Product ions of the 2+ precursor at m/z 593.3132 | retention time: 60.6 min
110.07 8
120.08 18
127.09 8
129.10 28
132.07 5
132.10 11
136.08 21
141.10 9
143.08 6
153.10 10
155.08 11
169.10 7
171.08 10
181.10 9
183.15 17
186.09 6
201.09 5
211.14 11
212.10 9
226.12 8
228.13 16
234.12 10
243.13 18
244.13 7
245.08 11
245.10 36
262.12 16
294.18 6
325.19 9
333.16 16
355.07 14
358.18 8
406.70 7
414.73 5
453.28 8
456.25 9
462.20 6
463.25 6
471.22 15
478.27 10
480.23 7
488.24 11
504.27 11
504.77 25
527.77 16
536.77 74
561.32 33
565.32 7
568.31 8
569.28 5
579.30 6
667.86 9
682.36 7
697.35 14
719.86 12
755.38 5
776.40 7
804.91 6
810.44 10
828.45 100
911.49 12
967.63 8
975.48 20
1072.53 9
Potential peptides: {"LPM(ox)PNLKDEL": "99%"}
Formula: C52H88N12O17S
Mass error: +0.6 ppm
Share of listed intensity explained: 52%
Bonds covered: 7 of 9
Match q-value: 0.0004
From protein: Methanethiol oxidase (SELENBP1, Q13228)
Position in protein: 63-72
Organism: Homo sapiens
Observed mass: 1184.612 Da
Order not shown by the fragments: P4-N5, K7-D8
Ions assigned:
y1	132.10
a2	183.15
b2	211.14
y2-18	243.13
b3-64	294.18
internal-PNL	325.19
b3	358.18
y7^2	414.73
internal-PNLK	453.28
y8-64^2	456.25
b8^2	463.25
y8^2	488.24
y4	504.27
y9-64^2	504.77
b9^2	527.77
y9^2	536.77
precursor-64^2	561.32
internal-PNLKD	568.31
b5	569.28
b6	682.36
internal-PNLKDE	697.35
y7	828.45
y8-64	911.49
y8	975.48
y9	1072.53

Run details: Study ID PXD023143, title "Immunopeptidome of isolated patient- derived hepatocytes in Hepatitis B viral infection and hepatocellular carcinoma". This sample is of Homo sapiens origin. Sample details: extract: HLA-I bound peptides (immunoprecipitation). No enzymatic digestion preceded the measurement of these peptides. The mass spectrometer used was Orbitrap Fusion Lumos, with HCD as the fragmentation method.